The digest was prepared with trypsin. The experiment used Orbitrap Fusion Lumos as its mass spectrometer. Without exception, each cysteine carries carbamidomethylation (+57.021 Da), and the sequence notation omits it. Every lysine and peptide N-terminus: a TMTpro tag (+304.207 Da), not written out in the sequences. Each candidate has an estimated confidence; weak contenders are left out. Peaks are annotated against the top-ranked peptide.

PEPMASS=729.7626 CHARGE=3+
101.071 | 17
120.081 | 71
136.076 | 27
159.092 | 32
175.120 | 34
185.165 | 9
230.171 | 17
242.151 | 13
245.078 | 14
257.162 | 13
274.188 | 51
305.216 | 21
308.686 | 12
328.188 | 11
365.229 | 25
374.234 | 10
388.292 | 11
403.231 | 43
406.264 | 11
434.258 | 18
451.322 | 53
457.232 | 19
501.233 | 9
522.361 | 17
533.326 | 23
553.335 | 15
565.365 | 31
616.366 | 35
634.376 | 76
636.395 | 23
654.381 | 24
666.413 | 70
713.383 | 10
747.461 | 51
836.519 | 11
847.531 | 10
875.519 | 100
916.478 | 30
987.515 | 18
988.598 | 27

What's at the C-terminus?
Lysine, written K.

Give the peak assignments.
451.322 -> y(1) +K | 565.365 -> y(2) +N | 666.413 -> y(3) +T | 836.519 -> y(5) +GI | 434.258 -> b(1) +E | 533.326 -> b(2) +V | 634.376 -> b(3) +T | 747.461 -> b(4) +L | 875.519 -> b(5) +Q | 988.598 -> b(6) +L | 616.366 -> b(3)-H2O | 406.264 -> a(1) | 242.151 -> int LQ | 101.071 -> Q immonium | 120.081 -> F immonium | 305.216 -> cleaved tag

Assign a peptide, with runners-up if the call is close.
EVTLQLFTDGITNK (90%)

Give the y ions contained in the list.
y1, y2, y3 and y5.

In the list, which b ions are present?
b1, b2, b3, b4, b5 and b6.

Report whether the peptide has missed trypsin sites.
No, none.